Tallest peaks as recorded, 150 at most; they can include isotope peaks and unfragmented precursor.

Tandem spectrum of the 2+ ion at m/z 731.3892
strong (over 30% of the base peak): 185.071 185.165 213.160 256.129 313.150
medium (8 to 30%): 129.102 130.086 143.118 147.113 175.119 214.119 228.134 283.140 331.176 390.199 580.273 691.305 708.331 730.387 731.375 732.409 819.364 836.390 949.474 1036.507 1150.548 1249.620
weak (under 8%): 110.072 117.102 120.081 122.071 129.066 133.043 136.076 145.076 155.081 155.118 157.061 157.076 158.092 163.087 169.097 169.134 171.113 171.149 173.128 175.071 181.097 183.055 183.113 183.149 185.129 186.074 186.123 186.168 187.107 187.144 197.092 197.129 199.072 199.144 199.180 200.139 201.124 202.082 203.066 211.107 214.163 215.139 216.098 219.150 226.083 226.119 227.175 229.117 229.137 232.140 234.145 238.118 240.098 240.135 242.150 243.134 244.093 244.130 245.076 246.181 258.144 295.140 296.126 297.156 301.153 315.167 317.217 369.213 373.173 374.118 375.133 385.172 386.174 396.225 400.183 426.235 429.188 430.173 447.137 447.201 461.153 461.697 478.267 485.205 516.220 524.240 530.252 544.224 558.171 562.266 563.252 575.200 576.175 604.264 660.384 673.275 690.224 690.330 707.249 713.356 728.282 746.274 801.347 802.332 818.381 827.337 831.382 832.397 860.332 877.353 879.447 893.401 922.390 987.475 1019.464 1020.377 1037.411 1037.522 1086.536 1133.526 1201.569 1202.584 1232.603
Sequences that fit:
* LVVNSIQQW[+3.9949]NEK - probable, 90%
Calculated monoisotopic mass: 1460.7623 Da | Error: +1.0 ppm | Share of listed intensity explained: 36% | Order not fixed by the main ion series: L1-V2, N10-E11
What each peak is: y1 (147.11), y3 (390.20), y4 (580.27), y5 (708.33), y6 (836.39), y7 (949.47), y8 (1036.51), y9 (1150.55), y10 (1249.62), b2 (213.16), y1-H2O (129.10), y1-NH3 (130.09), y2-H2O (258.14), y3-NH3 (373.17), y4-H2O (562.27), y5-NH3 (691.31), y6-H2O (818.38), y6-NH3 (819.36), y9-NH3 (1133.53), a2 (185.17), internal-VNS-H2O (283.14), internal-NSI-H2O (297.16), internal-VNS (301.15), internal-NSI (315.17), internal-QQW[+3.9949] (447.20), a2+i (186.17), b2+i (214.16)

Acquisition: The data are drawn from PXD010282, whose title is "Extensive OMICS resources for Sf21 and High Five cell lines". Species listed for the study: Spodoptera frugiperda and Trichoplusia ni. Recorded for this sample: strain: Sf21; material: cells; extract: tryptic peptides, high pH reversed-phase prefractionated; method: MaxQuant Andromeda peak list, HCD FTMS. Digest: trypsin. Processing: isotope clusters collapsed and converted to charge 1; other peaks left as measured.